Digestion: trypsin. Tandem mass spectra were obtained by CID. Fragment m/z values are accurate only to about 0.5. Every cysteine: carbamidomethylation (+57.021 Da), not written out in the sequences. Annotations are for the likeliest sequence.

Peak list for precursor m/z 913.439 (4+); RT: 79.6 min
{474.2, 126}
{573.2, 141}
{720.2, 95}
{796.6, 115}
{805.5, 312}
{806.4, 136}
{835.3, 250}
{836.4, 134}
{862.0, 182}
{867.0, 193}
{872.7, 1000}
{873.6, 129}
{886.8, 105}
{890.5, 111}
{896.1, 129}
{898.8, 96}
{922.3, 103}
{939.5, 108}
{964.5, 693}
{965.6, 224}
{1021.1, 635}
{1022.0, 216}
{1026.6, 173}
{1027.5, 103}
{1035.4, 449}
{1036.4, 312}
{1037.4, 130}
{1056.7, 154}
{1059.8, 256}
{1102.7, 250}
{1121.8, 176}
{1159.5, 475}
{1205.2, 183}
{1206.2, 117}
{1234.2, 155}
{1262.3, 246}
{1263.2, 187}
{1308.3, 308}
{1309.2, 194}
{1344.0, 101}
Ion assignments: 474.2 (y4); 573.2 (y5 +V); 720.2 (y6 +F); 835.3 (y7 +D); 1021.1 (y18^2); 1056.7 (y19^2 +A); 1308.3 (y23^2); 872.7 (y23^3); 922.3 (b7); 1035.4 (b8 +L); 805.5 (b13^2); 862.0 (b14^2 +I); 1205.2 (b20^2); 1262.3 (b22^2 +GG); 1344.0 (b23^2 +Y); 1026.6 (b26^3 +EDF); 1059.8 (b27^3 +V); 1102.7 (b28^3 +E); 1159.5 (b30^3 +GL); 964.5 (y8 or y17^2); 836.4 (y7 M+1); 1036.4 (b8 M+1)
Call: KIEFEQFLPMM[Oxidation]QAISNNKDQGGYEDFVEGLR selected as M+1
Reliability: 0.85
Calculated mass: 3648.7229 Da; Bonds covered: 14 of 30; Observed mass: 3649.727 Da (M+1 peak); Stretches of unproven order: K1-F7, P9-Q12, S15-Q20, G29-L30